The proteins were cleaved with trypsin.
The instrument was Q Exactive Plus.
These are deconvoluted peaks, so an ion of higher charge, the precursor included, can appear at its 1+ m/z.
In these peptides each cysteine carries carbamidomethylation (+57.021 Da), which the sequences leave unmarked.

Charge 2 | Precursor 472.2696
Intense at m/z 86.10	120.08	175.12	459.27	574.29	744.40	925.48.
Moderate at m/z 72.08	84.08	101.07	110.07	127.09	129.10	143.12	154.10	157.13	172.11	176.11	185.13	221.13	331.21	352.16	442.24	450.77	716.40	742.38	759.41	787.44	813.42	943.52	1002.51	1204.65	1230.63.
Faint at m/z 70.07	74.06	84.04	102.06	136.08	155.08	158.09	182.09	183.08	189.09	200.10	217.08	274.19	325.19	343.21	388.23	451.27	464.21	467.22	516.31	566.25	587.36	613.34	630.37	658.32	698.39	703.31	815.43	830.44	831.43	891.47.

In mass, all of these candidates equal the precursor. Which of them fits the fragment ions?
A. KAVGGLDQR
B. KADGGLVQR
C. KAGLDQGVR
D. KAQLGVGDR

KAGLDQGVR, listed as C. The number of matched b and y ions is 3 for A, 3 for B, 7 for C and 3 for D.

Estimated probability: 99%
Fragment matches: V immonium at 72.08 | Q-NH3 immonium at 84.04 | K-NH3 immonium at 84.08 | L/I immonium at 86.10 | Q immonium at 101.07 | y1-NH3 at 158.09 | y1 at 175.12 | y2 at 274.19 | y3 at 331.21 | y4-NH3 at 442.24 | y4 at 459.27 | y5 at 574.29 | y7 at 744.40 | y8 at 815.43